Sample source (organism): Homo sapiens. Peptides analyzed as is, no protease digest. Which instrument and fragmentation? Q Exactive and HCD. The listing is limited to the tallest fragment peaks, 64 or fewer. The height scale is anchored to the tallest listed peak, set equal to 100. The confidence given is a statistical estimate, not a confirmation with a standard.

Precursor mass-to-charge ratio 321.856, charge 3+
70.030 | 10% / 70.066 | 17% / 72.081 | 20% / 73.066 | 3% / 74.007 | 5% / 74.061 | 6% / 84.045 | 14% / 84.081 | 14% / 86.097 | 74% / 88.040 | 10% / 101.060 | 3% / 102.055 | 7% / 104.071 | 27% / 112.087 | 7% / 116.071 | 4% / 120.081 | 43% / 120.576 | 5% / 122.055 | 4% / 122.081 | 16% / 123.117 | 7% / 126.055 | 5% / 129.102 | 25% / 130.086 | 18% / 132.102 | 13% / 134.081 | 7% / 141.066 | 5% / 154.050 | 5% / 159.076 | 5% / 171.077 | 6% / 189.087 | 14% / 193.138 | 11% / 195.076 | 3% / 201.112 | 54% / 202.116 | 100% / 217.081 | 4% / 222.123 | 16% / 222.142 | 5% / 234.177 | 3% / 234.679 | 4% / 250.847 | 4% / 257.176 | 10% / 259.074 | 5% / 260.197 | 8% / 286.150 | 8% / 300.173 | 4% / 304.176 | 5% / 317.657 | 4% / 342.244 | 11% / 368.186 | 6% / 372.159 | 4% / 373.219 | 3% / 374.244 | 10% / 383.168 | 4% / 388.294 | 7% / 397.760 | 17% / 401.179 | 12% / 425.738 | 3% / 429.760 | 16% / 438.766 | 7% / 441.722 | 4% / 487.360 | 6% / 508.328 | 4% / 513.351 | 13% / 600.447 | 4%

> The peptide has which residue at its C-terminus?
That is leucine or isoleucine (L/I).

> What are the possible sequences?
SEM[Oxidation]LVKKL [99%]

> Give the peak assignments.
132.10 → y1 +L
260.20 → y2 +K
388.29 → y3 +K
487.36 → y4 +V
600.45 → y5 +L
374.24 → y6 2+ +M[Oxidation]
438.77 → y7 2+ +E
217.08 → b2 +SE
342.24 → y6-CH4SO 2+
429.76 → y7-H2O 2+
189.09 → a2
72.08 → Imm-V
84.05 → Imm-E-H2O
84.08 → Imm-K-NH3
86.10 → Imm-L/I
102.06 → Imm-E

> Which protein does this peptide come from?
Kinesin light chain 2 (KLC2, Q9H0B6), residues 557 to 564.

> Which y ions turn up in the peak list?
y1, y2, y3, y4, y5, y6 and y7.

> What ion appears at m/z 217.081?
That peak, m/z 217.081, is b2: the first 2 residues (SE), charge 1+.

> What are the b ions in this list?
b2.